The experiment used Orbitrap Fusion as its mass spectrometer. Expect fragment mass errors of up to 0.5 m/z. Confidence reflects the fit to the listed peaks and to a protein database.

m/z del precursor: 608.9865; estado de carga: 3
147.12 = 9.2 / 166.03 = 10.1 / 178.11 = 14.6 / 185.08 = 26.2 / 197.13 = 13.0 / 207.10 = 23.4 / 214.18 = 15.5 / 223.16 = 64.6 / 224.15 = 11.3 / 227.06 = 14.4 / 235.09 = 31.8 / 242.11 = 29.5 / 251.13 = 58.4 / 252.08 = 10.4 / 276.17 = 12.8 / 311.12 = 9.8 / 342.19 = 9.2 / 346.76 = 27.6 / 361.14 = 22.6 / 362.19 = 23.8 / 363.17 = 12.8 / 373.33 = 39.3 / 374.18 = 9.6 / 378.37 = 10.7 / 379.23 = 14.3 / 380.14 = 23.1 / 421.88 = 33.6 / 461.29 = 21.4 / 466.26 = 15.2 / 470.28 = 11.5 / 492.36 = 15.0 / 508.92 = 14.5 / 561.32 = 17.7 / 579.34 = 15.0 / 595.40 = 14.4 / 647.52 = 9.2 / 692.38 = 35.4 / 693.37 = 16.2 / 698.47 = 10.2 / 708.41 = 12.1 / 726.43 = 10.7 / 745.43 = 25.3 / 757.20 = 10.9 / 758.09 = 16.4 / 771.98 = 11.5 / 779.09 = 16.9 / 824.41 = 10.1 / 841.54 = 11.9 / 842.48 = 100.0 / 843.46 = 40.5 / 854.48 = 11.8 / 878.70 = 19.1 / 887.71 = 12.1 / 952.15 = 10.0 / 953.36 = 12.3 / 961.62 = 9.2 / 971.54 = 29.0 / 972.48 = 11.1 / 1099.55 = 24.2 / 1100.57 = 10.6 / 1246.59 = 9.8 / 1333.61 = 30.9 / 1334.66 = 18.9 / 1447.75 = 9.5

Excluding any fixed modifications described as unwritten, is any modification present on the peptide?
Reportable modification: yes; a heavy SILAC label on R14.

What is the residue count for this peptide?
14 residues in total.

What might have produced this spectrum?
- HLQLSFQEPHFYLR(+10)	99%

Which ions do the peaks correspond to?
185.08 y1 | 223.16 a2 | 251.13 b2 | 362.19 b3-NH3 | 373.33 y5^2 | 379.23 b3 | 421.88 y6^2 | 461.29 y3 | 492.36 b4 or b8^2 | 561.32 b5-H2O | 579.34 b5 | 708.41 b6-H2O | 726.43 b6 | 745.43 y5 | 779.09 y12-H2O^2 | 824.41 y6-H2O | 842.48 y6 | 843.46 y6 13C | 854.48 b7 | 971.54 y7 | 972.48 y7 13C | 1099.55 y8 | 1100.57 y8 13C | 1246.59 y9 | 1333.61 y10 | 1334.66 y10 13C

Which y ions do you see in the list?
y1, y3, y5, y6, y7, y8, y9 and y10.

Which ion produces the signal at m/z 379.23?
Peak at m/z 379.23, assigned b3: the first 3 residues (HLQ), charge 1+.